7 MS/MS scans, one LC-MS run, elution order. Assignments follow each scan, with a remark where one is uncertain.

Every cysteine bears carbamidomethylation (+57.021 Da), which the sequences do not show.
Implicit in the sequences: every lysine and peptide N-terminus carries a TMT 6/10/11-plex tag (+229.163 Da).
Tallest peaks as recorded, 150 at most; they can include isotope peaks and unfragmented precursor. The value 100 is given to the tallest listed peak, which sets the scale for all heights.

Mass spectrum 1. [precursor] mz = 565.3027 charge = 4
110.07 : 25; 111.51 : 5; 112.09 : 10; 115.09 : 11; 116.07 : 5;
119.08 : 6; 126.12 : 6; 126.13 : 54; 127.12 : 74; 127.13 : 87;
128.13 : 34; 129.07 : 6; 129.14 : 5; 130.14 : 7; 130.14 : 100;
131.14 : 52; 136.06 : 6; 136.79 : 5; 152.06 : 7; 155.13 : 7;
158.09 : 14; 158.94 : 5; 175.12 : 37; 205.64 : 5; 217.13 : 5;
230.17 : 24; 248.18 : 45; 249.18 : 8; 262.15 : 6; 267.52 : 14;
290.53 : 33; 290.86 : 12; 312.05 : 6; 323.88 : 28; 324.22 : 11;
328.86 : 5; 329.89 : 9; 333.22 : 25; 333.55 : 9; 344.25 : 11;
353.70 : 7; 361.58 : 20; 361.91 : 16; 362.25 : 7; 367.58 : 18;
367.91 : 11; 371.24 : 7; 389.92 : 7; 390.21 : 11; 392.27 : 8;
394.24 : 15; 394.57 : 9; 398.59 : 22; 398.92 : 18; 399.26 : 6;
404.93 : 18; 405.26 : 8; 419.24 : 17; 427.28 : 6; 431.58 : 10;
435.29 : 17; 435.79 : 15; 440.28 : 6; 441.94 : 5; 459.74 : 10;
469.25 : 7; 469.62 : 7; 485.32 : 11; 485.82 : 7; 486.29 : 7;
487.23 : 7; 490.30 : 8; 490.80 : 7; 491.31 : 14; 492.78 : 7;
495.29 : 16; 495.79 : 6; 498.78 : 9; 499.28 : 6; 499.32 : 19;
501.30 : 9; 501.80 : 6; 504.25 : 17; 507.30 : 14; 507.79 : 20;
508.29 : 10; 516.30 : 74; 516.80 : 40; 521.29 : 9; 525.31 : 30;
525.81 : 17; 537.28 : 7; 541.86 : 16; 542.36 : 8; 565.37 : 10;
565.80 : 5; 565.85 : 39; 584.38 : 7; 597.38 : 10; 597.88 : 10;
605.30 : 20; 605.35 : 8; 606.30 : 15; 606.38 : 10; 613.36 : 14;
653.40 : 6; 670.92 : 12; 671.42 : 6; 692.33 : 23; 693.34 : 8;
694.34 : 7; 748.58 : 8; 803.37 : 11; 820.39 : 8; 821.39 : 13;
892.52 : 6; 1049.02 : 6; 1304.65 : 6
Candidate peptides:
  RKGS[Phospho]QITQQSTNQSR isolated at M+1 [0.95]
Mods: phosphorylation on S4 | Share of listed intensity explained: 40% | Cleavages seen: 8 of 14
Matched peaks:
ion	m/z
tag reporter	130.14
tag reporter	127.13
tag reporter	127.12
tag reporter	126.13
tag reporter	131.14
y(1)	175.12
tag reporter	128.13
whole tag	230.17
y(6)	692.33
y(5)	605.30
b(5)-H3PO4 2+	499.32
b(4)-H3PO4 2+	435.29
y(4)	504.25
y(5) isotope	606.30
b(4)-H3PO4 2+ isotope	435.79
y(1)-NH3	158.09
b(3) 3+	267.52
y(7) isotope	821.39
y(7)-NH3	803.37
y(3)	390.21
b(7)-H3PO4 2+	606.38
Imm-R-NH3	112.09
y(7)	820.39
b(3)-NH3 2+	392.27
y(6) isotope	693.34
y(4)-NH3	487.23
tag reporter	130.14
y(2)	262.15
tag reporter	126.12
tag reporter	129.14

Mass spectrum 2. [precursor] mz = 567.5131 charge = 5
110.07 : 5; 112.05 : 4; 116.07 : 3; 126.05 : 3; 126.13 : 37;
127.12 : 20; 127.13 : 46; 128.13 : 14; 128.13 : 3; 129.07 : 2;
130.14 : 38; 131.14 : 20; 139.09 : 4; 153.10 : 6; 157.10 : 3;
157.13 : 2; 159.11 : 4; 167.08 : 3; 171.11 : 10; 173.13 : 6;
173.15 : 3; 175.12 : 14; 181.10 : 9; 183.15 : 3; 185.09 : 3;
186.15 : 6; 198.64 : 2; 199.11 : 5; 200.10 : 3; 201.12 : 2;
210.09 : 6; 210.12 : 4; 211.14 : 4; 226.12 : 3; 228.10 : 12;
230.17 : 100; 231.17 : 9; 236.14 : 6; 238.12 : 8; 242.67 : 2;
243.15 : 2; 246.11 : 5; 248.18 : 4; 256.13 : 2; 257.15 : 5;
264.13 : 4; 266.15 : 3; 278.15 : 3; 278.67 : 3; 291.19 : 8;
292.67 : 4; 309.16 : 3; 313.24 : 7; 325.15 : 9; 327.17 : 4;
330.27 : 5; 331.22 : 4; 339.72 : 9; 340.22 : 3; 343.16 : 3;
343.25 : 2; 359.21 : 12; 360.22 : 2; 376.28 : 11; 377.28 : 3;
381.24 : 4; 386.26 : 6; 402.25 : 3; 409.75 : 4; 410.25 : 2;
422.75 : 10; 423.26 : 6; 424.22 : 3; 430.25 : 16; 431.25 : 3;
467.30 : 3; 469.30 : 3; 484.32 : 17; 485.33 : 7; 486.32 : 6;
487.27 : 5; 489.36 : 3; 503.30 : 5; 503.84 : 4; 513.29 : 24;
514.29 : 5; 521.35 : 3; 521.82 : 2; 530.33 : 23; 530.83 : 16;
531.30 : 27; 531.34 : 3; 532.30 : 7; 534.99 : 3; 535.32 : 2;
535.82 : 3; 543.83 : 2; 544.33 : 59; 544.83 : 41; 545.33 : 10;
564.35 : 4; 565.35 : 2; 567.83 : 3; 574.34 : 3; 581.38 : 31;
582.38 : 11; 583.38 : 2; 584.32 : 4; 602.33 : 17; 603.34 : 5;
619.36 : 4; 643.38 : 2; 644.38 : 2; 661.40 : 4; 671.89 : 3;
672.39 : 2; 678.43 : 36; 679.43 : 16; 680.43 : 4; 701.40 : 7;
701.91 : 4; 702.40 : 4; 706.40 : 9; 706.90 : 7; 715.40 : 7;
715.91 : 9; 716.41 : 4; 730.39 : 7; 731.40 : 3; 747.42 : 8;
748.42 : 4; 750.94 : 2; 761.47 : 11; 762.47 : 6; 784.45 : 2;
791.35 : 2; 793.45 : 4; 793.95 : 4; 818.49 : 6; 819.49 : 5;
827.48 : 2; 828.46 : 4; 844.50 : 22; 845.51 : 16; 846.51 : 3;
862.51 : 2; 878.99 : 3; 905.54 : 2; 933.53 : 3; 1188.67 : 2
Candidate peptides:
  EATAQKPTGSVGSTVTT[Phospho]PPPLVR isolated at M+1 [0.95]
Mods: phosphorylation on T17 | Share of listed intensity explained: 72% | Cleavages seen: 14 of 22
Matched peaks:
ion	m/z
whole tag	230.17
b(6) 2+	544.33
tag reporter	127.13
b(6) 2+ isotope	544.83
tag reporter	130.14
tag reporter	126.13
y(6)	678.43
y(5)	581.38
b(3)	531.30
b(3)-H2O	513.29
tag reporter	127.12
tag reporter	131.14
y(4)	484.32
b(4)	602.33
y(6) isotope	679.43
b(2)	430.25
tag reporter	128.13
y(1)	175.12
int(TGS-H2O)	228.10
b(1)	359.21
y(5) isotope	582.38
y(7)-H3PO4	761.47
b(6) 2+ 2nd isotope	545.33
int(PT-CO)	171.11
whole tag isotope	231.17
int(PT-H2O)	181.10
y(6) 2+	339.72
b(10)-H2O 2+	706.40
b(10) 2+ isotope	715.91
y(5) 2+	291.19
int(PTG-H2O)	238.12
b(3) isotope	532.30
b(10) 2+	715.40
y(4) isotope	485.33
b(5)	730.39
b(10)-H2O 2+ isotope	706.90
y(7)-H3PO4 isotope	762.47
int(TV-CO)	173.13
int(QK)	486.32
b(4) isotope	603.34
b(3)-H2O isotope	514.29
int(PT)	199.11
int(TGS)	246.11
a(3)	503.30
y(6) 2nd isotope	680.43
y(7)-H3PO4 2+	381.24
int(PL)	211.14
b(10) 2+ 2nd isotope	716.41
a(1)	331.22
b(4)-H2O	584.32
y(6)-NH3	661.40
b(12) 2+	793.45
y(5)-NH3	564.35
b(12) 2+ isotope	793.95
b(5) isotope	731.40
int(AQ)	200.10
b(9) 2+	671.89
a(2)	402.25
int(PTGS)	343.16
y(4)-NH3	467.30
a(4)	574.34
y(6) 2+ isotope	340.22
b(6)-NH3 2+	535.82
b(2) isotope	431.25
tag reporter	128.13
int(PL-CO)	183.15
int(VG)	157.10
y(4) 2+	242.67
b(9) 2+ isotope	672.39
int(TV)	201.12
y(22)-H3PO4 2+	1188.67
b(1) isotope	360.22
int(PTG)	256.13
y(5)-NH3 isotope	565.35
b(8) 2+	643.38
b(12)-H2O 2+	784.45
y(5) 2nd isotope	583.38
y(8)-H3PO4	862.51

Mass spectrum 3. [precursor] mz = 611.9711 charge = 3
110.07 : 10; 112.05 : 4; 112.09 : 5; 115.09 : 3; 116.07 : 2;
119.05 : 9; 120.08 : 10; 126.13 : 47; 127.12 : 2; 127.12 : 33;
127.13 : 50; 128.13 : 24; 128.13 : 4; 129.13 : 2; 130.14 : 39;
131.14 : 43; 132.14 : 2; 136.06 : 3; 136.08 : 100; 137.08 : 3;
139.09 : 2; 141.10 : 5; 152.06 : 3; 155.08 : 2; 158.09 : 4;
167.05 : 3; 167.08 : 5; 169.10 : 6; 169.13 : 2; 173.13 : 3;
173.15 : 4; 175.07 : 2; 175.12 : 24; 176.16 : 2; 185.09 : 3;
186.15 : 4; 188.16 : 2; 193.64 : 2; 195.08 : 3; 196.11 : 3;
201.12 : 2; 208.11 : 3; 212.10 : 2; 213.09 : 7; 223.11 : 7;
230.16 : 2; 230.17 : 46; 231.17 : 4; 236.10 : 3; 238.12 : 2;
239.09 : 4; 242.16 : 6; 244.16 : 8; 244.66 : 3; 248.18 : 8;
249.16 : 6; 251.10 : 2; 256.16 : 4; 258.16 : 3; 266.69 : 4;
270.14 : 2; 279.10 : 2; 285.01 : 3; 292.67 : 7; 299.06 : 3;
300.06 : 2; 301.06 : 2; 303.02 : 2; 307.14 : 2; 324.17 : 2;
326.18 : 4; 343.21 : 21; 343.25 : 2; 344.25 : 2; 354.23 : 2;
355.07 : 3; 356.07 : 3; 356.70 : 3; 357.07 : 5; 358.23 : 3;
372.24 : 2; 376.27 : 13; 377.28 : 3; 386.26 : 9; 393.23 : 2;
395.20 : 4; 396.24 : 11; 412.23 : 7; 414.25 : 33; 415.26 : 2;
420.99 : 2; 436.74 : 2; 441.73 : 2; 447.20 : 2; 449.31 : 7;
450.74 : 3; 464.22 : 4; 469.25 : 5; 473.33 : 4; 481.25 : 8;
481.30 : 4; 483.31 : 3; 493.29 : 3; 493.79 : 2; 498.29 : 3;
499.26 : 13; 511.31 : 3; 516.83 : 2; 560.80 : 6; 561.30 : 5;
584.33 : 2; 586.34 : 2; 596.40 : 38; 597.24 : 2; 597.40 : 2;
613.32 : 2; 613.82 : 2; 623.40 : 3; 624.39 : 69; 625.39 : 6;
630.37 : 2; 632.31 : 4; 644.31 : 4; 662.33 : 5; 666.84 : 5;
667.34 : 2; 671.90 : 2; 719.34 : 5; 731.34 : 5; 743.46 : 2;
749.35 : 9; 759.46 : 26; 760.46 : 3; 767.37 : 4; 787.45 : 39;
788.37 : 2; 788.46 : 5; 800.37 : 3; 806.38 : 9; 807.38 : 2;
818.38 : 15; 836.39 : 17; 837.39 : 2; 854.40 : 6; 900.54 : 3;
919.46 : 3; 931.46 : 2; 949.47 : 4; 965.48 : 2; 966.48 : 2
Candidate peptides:
  PSPIYISSYSS[Phospho]PAR [0.90]
Mods: phosphorylation on S11 | Precursor error: +0.1 ppm | Share of listed intensity explained: 69% | Cleavages seen: 8 of 13
Matched peaks:
ion	m/z
Imm-Y	136.08
b(4)	624.39
tag reporter	127.13
tag reporter	126.13
whole tag	230.17
tag reporter	131.14
b(5)	787.45
tag reporter	130.14
a(4)	596.40
tag reporter	127.12
b(2)	414.25
a(5)	759.46
tag reporter	128.13
y(1)	175.12
y(3)	343.21
y(8)-H3PO4	836.39
y(5)-H3PO4	499.26
b(2)-H2O	396.24
a(2)	386.26
y(7)-H3PO4	749.35
int(SY-CO)	223.11
y(4)-H3PO4	412.23
int(PA)	169.10
b(4) isotope	625.39
y(6)-H3PO4	662.33
int(SP-H2O)	167.08
b(5) isotope	788.46
int(PA-CO)	141.10
Imm-R-NH3	112.09
y(1)-NH3	158.09
y(9)-H3PO4	949.47
y(3)-NH3	326.18
tag reporter	128.13
whole tag isotope	231.17
b(3)	511.31
a(5) isotope	760.46
int(SP)	185.09
b(3)-H2O	493.29
int(IS-CO)	173.13
Imm-Y isotope	137.08
b(6)	900.54
a(3)	483.31
b(2) isotope	415.26
a(4) isotope	597.40
int(SS)	175.07
int(SY)	251.10
tag reporter	127.12
int(IS)	201.12
tag reporter isotope	132.14
tag reporter	129.13
y(5)	597.24
y(8)-H3PO4 isotope	837.39

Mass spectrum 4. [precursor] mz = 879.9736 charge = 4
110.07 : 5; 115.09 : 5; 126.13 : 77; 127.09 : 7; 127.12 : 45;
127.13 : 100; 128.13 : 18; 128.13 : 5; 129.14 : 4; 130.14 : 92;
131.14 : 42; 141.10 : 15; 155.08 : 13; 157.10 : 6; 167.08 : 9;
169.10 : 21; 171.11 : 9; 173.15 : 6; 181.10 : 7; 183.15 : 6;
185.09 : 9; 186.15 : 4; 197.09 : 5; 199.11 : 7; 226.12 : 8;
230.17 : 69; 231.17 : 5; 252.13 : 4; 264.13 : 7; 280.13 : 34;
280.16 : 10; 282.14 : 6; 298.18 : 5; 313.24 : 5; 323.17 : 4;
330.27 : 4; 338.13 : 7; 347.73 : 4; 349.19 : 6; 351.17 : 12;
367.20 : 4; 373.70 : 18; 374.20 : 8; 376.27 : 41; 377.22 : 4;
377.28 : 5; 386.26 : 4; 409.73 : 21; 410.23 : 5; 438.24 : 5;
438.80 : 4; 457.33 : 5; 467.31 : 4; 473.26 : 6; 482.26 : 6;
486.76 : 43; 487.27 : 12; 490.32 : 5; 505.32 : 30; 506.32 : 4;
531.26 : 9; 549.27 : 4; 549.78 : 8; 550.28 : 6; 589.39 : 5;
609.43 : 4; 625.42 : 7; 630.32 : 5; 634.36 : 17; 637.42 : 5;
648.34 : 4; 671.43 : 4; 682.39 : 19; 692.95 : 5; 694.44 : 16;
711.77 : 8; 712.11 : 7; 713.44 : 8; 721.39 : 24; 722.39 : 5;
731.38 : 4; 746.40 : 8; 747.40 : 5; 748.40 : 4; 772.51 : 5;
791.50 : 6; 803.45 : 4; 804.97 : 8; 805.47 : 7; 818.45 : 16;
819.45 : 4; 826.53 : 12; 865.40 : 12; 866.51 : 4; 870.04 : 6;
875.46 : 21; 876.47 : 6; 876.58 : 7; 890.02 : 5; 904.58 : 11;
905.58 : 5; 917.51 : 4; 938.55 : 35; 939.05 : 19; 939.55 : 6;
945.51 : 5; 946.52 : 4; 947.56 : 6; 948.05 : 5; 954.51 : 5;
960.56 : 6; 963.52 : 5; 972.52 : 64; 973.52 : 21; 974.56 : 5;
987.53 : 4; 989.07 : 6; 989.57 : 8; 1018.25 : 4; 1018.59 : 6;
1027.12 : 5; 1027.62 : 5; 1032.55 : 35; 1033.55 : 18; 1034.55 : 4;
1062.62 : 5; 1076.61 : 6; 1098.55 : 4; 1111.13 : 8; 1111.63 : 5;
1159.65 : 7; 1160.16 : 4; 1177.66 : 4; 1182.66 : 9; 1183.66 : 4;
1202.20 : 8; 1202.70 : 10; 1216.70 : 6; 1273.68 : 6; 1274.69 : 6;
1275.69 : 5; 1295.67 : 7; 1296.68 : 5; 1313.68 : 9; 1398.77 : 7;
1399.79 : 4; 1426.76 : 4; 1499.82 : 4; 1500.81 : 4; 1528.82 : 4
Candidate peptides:
  RTGSDHTNPTS[Phospho]PLLVKPSDLLEENK isolated at M+1 [0.50]
  RTGSDHTNPT[Phospho]SPLLVKPSDLLEENK isolated at M+1 [0.05]
Positional isomers that this scan does not fully resolve.
Matched peaks, assuming the first:
ion	m/z
tag reporter	127.13
tag reporter	130.14
tag reporter	126.13
whole tag	230.17
tag reporter	127.12
tag reporter	131.14
y(1)	376.27
precursor-NH3 4+	875.46
tag reporter	128.13
b(5) 2+	373.70
b(5)	746.40
b(5) 2+ isotope	374.20
b(8) 2+	549.78
b(8) 2+ isotope	550.28
y(9) isotope	1274.69
y(9)	1273.68
b(5) isotope	747.40
y(14) 2+ isotope	1027.62
y(6)	974.56
Imm-H	110.07
y(14) 2+	1027.12
y(1) isotope	377.28
y(2)	490.32
y(9) 2nd isotope	1275.69
tag reporter	128.13
whole tag isotope	231.17
b(8)	1098.55
tag reporter	129.14
b(5) 2nd isotope	748.40
y(4)-NH3	731.38

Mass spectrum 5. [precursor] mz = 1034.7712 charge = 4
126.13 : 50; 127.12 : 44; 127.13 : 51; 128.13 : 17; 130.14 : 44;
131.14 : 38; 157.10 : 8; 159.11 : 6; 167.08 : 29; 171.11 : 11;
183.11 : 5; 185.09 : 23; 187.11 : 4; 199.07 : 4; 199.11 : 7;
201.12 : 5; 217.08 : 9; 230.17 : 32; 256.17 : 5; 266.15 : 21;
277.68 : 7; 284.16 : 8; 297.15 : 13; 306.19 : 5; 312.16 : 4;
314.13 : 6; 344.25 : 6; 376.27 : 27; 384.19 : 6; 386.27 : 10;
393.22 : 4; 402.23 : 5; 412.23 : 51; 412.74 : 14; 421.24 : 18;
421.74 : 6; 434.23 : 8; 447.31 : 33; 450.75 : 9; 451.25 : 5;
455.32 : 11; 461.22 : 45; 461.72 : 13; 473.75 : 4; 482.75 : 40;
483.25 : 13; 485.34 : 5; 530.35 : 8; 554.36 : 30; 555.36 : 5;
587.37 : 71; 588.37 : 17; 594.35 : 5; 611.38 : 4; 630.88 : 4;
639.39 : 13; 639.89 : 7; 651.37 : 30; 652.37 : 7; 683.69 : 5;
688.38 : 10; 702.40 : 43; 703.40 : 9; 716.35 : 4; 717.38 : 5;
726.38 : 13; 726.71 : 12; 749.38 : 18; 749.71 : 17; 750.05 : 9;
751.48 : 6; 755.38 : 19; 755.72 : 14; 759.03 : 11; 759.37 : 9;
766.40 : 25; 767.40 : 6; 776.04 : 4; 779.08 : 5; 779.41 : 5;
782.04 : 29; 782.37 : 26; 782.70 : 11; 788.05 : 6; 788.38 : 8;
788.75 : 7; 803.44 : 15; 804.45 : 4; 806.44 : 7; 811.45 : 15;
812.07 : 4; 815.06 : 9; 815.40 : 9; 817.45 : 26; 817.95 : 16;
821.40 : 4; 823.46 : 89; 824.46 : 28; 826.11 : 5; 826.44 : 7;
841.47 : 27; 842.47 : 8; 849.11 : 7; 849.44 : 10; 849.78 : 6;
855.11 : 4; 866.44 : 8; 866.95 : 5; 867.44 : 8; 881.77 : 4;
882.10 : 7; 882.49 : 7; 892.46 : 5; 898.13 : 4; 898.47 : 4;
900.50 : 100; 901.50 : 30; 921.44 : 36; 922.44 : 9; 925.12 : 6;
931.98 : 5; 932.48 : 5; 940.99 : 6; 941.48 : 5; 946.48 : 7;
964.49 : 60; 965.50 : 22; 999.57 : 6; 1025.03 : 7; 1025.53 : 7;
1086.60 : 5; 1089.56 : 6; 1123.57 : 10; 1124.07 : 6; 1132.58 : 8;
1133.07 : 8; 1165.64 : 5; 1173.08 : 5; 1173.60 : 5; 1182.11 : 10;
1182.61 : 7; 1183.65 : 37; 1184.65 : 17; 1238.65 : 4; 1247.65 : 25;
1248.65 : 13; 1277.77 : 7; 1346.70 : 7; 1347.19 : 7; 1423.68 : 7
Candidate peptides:
  RVSGPDPKPGSNCSPAQSVLS[Phospho]EVPSVPTN[Deamidated]GM[Oxidation]AK isolated at M+1 [0.90]
Mods: phosphorylation on S21, deamidation on N29 and oxidation on M31 | Share of listed intensity explained: 72% | Cleavages seen: 11 of 32
Matched peaks:
ion	m/z
y(7)-CH4SO	900.50
b(6)-H2O	823.46
y(4)-CH4SO	587.37
y(7)	964.49
b(6)-H2O 2+	412.23
tag reporter	127.13
tag reporter	126.13
tag reporter	127.12
tag reporter	130.14
y(5)-CH4SO	702.40
y(7) 2+	482.75
tag reporter	131.14
y(10)-CH4SO	1183.65
y(2)	447.31
whole tag	230.17
b(3)-H2O	554.36
y(7)-CH4SO isotope	901.50
y(4)	651.37
int(SP-H2O)	167.08
b(6)-H2O isotope	824.46
y(1)	376.27
b(6)	841.47
b(12)-NH3 2+	817.45
y(10)	1247.65
y(5)	766.40
int(SP)	185.09
y(7) isotope	965.50
int(VPS-H2O)	266.15
b(6) 2+	421.24
tag reporter	128.13
y(4)-CH4SO isotope	588.37
y(10)-CH4SO isotope	1184.65
b(12)-NH3 2+ isotope	817.95
y(6)-CH4SO	803.44
b(6)-H2O 2+ isotope	412.74
int(PAQSV)	483.25
int(PAQ)	297.15
y(10) isotope	1248.65
b(8)-H2O 2+	639.39
int(PT-CO)	171.11
int(PK)	455.32
b(1)	386.27
b(19)-NH3 2+	1182.11
y(7)-CH4SO 2+	450.75
int(TN[Deamidated])	217.08
y(5)-CH4SO isotope	703.40
y(3)-CH4SO	530.35
int(VPS)	284.16
y(9)-H2O	1132.58
b(6) isotope	842.47
y(6) 2+	434.23
int(SP-CO)	157.10
b(16)-NH3 2+ isotope	1025.53
b(3)-H2O 2+	277.68
int(PT)	199.11
b(19)-NH3 2+ isotope	1182.61
b(16)-NH3 2+	1025.03
y(4) isotope	652.37
y(7)-H2O	946.48
b(8)-H2O 2+ isotope	639.89
b(8)-H2O	1277.77
int(VS-CO)	159.11
b(6) 2+ isotope	421.74
y(8)-CH4SO	999.57
b(14)-NH3 2+	940.99
y(5) isotope	767.40
int(PTN[Deamidated])	314.13
int(SPAQ)	384.19
y(3)	594.35
b(3)-H2O isotope	555.36
b(14)-NH3 2+ isotope	941.48
y(9)-CH4SO	1086.60
b(2)	485.34
y(7)-CH4SO 2+ isotope	451.25
b(4)-H2O 2+	306.19
y(6)-CH4SO 2+	402.23
int(TN[Deamidated]-H2O)	199.07
int(VS)	187.11
b(20)-NH3 2+	1238.65
y(6)-CH4SO isotope	804.45
y(7)-H2O 2+	473.75
b(4)-H2O	611.38

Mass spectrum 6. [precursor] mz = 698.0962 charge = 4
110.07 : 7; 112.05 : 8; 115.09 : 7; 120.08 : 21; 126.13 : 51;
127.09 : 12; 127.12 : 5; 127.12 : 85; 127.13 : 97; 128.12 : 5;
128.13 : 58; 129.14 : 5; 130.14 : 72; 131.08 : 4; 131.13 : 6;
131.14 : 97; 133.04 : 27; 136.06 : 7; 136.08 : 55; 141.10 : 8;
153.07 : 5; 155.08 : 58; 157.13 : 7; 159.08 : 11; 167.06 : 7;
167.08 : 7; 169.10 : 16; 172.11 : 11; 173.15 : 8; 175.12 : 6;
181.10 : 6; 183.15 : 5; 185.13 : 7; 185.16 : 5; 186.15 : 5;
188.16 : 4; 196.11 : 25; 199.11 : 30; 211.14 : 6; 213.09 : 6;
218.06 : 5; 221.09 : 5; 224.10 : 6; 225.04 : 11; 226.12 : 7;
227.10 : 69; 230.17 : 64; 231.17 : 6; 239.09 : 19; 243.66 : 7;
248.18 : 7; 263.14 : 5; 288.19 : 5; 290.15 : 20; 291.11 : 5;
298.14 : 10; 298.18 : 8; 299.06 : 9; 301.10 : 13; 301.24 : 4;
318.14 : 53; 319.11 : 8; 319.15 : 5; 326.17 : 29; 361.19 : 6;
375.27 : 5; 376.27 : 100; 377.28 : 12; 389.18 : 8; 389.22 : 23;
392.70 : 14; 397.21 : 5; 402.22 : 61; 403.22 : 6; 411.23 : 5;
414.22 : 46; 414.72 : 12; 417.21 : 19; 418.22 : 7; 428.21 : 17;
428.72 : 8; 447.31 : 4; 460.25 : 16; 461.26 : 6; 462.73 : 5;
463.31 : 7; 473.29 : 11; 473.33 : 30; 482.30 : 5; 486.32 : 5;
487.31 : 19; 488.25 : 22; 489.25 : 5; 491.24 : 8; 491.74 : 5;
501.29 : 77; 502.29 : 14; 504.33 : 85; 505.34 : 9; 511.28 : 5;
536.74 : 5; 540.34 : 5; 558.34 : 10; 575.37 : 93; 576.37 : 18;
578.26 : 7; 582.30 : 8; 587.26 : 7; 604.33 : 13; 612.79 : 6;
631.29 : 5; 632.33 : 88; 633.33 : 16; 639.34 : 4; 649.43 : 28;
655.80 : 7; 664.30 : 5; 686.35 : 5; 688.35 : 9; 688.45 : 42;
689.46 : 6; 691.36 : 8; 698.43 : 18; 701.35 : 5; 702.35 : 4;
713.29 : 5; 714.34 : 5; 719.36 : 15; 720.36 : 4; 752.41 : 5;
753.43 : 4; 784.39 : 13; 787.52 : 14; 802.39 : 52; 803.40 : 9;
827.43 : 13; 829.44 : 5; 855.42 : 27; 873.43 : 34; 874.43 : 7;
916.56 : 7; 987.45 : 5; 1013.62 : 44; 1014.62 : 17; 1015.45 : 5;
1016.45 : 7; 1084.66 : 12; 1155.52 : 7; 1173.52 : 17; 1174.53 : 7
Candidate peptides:
  GDVMSTACGT[Phospho]PGYVAPEVLAQK [0.50]
  GDVMST[Phospho]ACGTPGYVAPEVLAQK [0.40]
  GDVMSTACGTPGY[Phospho]VAPEVLAQK [0.05]
Positional isomers that this scan does not fully resolve.
Matched peaks, assuming the first:
ion	m/z
y(1)	376.27
tag reporter	131.14
tag reporter	127.13
y(3)	575.37
b(4)	632.33
y(2)	504.33
tag reporter	127.12
b(3)	501.29
tag reporter	130.14
int(PE)	227.10
whole tag	230.17
b(2)	402.22
int(PG)	155.08
tag reporter	128.13
Imm-Y	136.08
int(PGY)	318.14
b(6)-H2O	802.39
tag reporter	126.13
y(7)	1013.62
y(4)	688.45
b(7)-H2O	873.43
int(PE-CO)	199.11
int(PEV)	326.17
Imm-C(cam)	133.04
int(PGYVA)	488.25
int(PGYV)	417.21
y(2)-NH3	487.31
y(3) isotope	576.37
y(7) isotope	1014.62
b(4) isotope	633.33
int(AP)	169.10
b(5)	719.36
b(3) isotope	502.29
y(5)	787.52
a(4)	604.33
y(8)	1084.66
y(1) isotope	377.28
int(PG-CO)	127.09
a(3)	473.29
int(APE)	298.14
y(3)-NH3	558.34
y(2) isotope	505.34
b(6)-H2O isotope	803.40
int(AP-CO)	141.10
a(5)	691.36
int(PGYV) isotope	418.22
int(LA-CO)	157.13
int(LA)	185.13
y(6)	916.56
b(7)-H2O isotope	874.43
b(2) isotope	403.22
whole tag isotope	231.17
tag reporter	131.13
y(4) isotope	689.46
int(CG)	218.06
int(VAPE)	397.21
y(2)-H2O	486.32
y(3) 2+	288.19
int(GY)	221.09
int(YV)	263.14
int(PGYVA) isotope	489.25
b(5)-H2O	701.35
tag reporter	127.12
int(PGY) isotope	319.15
tag reporter	129.14
tag reporter	128.12
b(5)-H2O isotope	702.35
b(5) isotope	720.36

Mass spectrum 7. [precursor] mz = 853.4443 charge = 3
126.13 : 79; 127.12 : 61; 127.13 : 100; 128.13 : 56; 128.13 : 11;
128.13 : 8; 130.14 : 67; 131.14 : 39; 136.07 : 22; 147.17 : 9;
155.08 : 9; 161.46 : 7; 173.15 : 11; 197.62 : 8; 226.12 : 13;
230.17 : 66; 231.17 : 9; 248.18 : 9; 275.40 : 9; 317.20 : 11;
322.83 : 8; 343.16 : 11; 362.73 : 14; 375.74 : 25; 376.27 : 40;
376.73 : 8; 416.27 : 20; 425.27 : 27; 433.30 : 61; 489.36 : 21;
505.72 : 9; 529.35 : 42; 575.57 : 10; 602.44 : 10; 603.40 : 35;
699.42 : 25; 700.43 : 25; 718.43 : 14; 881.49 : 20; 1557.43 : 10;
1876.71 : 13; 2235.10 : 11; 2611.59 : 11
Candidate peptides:
  SVLTS[Phospho]PVANGVNLDYDGLGK isolated at M+1 [0.40]
  SVLT[Phospho]SPVAN[Deamidated]GVNLDYDGLGK [0.35]
  SVLT[Phospho]SPVANGVN[Deamidated]LDYDGLGK [0.10]
  SVLT[Phospho]SPVANGVNLDYDGLGK isolated at M+1 [0.05]
Matched peaks, assuming the first:
ion	m/z
tag reporter	127.13
tag reporter	126.13
tag reporter	130.14
whole tag	230.17
tag reporter	127.12
y(2)	433.30
tag reporter	128.13
b(3)	529.35
y(1)	376.27
tag reporter	131.14
y(4)	603.40
b(5)-H3PO4	699.42
b(5)-H3PO4 isotope	700.43
Imm-Y	136.07
b(2)	416.27
y(6)	881.49
y(5)	718.43
b(1)	317.20
int(NLD)	343.16
tag reporter	128.13
whole tag isotope	231.17
tag reporter	128.13

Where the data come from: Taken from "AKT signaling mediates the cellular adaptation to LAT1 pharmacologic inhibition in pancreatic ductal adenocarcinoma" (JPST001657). The sample comes from Homo sapiens. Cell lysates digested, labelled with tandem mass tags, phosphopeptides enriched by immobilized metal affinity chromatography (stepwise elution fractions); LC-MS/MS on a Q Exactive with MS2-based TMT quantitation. Proteins were proteolysed with trypsin. For these measurements the instrument was Q Exactive.